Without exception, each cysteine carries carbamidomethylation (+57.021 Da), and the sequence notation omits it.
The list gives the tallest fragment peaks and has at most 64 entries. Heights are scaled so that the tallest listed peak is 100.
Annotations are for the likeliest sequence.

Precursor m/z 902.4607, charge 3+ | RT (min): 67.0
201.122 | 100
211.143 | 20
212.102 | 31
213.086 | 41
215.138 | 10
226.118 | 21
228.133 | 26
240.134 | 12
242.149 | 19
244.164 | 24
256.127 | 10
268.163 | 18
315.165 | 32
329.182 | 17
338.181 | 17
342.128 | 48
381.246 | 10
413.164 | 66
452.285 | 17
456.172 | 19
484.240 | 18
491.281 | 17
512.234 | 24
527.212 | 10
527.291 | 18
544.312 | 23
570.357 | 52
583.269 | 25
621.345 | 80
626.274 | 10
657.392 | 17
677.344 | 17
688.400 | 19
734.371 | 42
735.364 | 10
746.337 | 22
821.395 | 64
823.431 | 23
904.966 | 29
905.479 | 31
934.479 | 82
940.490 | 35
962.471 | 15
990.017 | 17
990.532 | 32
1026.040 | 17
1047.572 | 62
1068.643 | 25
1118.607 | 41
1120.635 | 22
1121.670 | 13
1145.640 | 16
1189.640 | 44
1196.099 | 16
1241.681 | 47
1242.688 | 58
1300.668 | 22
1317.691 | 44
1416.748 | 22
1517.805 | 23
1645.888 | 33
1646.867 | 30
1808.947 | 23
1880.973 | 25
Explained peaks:
* 201.122 = b2
* 212.102 = internal NP
* 213.086 = internal PD
* 228.133 = internal IN
* 242.149 = internal AVA
* 315.165 = b3
* 329.182 = internal TVQ
* 342.128 = internal PDE
* 413.164 = internal PDEA
* 456.172 = internal NPDE
* 491.281 = y4
* 512.234 = internal PDEAV
* 583.269 = internal PDEAVA
* 677.344 = y6
* 734.371 = y7
* 821.395 = y8
* 823.431 = y17(2+)
* 904.966 = y18(2+)
* 934.479 = y9
* 940.490 = y19(2+)
* 990.017 = y20(2+)
* 1047.572 = y10
* 1118.607 = y11
* 1189.640 = y12
* 1196.099 = y24(2+)
* 1300.668 = y13-17
* 1317.691 = y13
* 1416.748 = y14
* 1517.805 = y15
* 1645.888 = y17
* 1808.947 = y18
Best candidate: SINPDEAVAYGATVQAAILSGADKSEK 99%
Modified residues: none | Formula: C116H189N31O43 | Mass error: +1.7 ppm | Intensity explained: 59% | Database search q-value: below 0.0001 | Protein match: Protein heat shock protein Hsp70 (HSP70A, B7FQ84) | Location: 363-389

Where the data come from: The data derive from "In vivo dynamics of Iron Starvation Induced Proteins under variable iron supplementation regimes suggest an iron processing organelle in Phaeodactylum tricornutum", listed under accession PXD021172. The sample was obtained from Phaeodactylum tricornutum. The sample was digested using trypsin. Instrument = Q Exactive Plus.